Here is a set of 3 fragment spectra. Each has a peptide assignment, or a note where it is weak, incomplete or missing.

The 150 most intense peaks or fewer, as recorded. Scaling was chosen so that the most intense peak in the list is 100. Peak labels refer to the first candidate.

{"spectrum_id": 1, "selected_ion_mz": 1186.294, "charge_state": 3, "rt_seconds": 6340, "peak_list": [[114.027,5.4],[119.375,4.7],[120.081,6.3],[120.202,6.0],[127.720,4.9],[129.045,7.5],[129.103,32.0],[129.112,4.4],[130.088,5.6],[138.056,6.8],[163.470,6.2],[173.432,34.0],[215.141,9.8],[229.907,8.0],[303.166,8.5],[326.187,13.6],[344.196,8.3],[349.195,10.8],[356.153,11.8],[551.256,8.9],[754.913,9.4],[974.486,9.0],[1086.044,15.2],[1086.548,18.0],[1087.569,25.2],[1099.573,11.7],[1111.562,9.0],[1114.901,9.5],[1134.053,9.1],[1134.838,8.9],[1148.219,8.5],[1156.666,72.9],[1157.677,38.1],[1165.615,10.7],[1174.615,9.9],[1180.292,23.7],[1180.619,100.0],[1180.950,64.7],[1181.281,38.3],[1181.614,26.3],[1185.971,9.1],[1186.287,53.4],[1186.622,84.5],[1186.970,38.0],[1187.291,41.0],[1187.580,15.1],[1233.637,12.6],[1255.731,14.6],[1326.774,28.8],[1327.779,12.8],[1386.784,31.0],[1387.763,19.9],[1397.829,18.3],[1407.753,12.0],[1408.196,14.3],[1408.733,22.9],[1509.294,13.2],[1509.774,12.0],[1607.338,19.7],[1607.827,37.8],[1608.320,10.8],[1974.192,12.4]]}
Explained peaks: 349.195 [y3], 551.256 [y5], 1607.338 [y31(2+)], 344.196 [b3], 754.913 [b14(2+)], 129.103 [y1-H2O], 130.088 [y1-NH3], 326.187 [b3-H2O], 1111.562 [b22-NH3(2+)], 1180.292 [precursor-H2O(3+)], 1180.619 [precursor-NH3(3+)], 1186.287 [precursor(3+)], 356.153 [internal PEE], 1180.950 [precursor-NH3(3+) M+1], 1181.281 [precursor-NH3(3+) M+2], 1181.614 [precursor-NH3(3+) M+3], 1186.622 [precursor(3+) M+1], 1607.827 [y31(2+) M+1], 1608.320 [y31(2+) M+2]
Peptide: QSKPVTTPEEIAQVATISAN(deam)GDKEIGNIISDAMK
Confidence: 35%
Competing matches: QSKPVTTPEEIAQVATISANGDKEIGNIISDAMK via the M+1 peak (10%); QSKPVTTPEEIAQVATISANGDKEIGN(deam)IISDAMK (10%); anything else (45%)
Neutral mass: 3555.860 Da

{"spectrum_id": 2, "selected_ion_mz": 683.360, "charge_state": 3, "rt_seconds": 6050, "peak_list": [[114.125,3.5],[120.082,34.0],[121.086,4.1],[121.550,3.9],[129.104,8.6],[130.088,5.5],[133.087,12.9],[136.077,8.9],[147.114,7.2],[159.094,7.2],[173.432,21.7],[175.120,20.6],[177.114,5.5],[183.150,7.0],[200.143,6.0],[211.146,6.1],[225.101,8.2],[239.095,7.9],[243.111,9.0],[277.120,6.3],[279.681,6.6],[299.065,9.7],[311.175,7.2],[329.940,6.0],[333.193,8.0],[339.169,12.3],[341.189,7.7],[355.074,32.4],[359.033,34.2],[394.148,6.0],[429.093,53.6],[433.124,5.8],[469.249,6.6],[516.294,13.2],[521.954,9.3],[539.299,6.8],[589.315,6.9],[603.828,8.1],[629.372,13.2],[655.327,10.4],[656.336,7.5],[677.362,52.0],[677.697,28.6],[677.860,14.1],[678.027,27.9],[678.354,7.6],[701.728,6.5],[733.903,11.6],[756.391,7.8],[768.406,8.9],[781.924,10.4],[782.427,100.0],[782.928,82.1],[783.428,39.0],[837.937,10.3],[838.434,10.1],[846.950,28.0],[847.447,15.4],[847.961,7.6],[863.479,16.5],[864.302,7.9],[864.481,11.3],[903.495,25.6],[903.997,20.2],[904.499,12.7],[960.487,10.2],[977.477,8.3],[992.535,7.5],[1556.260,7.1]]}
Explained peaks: 175.120 [y1], 279.681 [y4(2+)], 539.299 [y8(2+)], 603.828 [y9(2+)], 677.362 [y10(2+)], 733.903 [y11(2+)], 782.427 [y12(2+)], 846.950 [y13(2+)], 903.495 [y14(2+)], 243.111 [b2], 837.937 [y13-H2O(2+)], 225.101 [b2-H2O], 339.169 [b3-NH3], 183.150 [internal PL-CO], 211.146 [internal PL], 277.120 [internal FE], 120.082 [F immonium], 136.077 [Y immonium], 121.086 [F immonium M+1], 677.860 [y10(2+) M+1], 782.928 [y12(2+) M+1], 783.428 [y12(2+) M+2], 838.434 [y13-H2O(2+) M+1], 847.447 [y13(2+) M+1], 903.997 [y14(2+) M+1], 904.499 [y14(2+) M+2]
Peptide: QNLEPLFEQYIN(deam)NLRR
Confidence: 70%
Competing matches: QNLEPLFEQ(deam)YINNLRR (15%); QNLEPLFEQYINN(deam)LRR (5%)
Neutral mass: 2047.058 Da

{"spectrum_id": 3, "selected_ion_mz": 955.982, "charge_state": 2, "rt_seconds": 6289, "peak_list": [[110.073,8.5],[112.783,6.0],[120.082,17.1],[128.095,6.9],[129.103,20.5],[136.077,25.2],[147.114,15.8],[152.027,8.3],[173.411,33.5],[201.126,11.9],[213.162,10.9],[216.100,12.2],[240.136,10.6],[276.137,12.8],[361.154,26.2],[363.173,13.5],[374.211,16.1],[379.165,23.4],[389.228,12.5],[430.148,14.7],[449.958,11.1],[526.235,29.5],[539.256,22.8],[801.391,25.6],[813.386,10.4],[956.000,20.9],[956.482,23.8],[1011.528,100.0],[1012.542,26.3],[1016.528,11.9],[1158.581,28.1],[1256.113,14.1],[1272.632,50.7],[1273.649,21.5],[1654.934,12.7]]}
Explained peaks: 147.114 [y1], 539.256 [y4], 801.391 [y6], 1011.528 [y8], 1158.581 [y9], 1272.632 [y10], 379.165 [b3], 526.235 [b4], 129.103 [y1-H2O], 361.154 [b3-H2O], 216.100 [internal SQ], 276.137 [internal QF], 363.173 [internal SQF], 374.211 [internal PIY], 120.082 [F immonium], 136.077 [Y immonium]
Peptide: YSQFINFPIYVW(diox)SSK
Confidence: 85%
Competing matches: anything else (15%)
Modifications: dioxidation on W12
Chemical formula: C93H127N19O25
Calculated monoisotopic mass: 1909.9251 Da
Bonds covered: 8 of 14
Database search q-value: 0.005
From protein: Endoplasmin (HSP90B1, P14625)
Neutral mass: 1909.949 Da
Residues whose order the peaks leave open: Y1-Q3, P8-I9, Y10-V11, W12-S14

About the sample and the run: Derived from Homo sapiens. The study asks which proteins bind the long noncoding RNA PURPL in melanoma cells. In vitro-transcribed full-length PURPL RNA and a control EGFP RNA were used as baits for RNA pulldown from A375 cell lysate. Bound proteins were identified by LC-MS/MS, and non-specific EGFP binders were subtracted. RNA pulldown from A375 lysate; SDS-PAGE with Coomassie staining; in-gel reduction, alkylation and trypsin digestion; ZipTip C18 cleanup; Orbitrap Fusion LC-MS/MS; Proteome Discoverer 2.1 search. Digested with trypsin. Mass spectrometer Orbitrap Fusion, fragmentation HCD.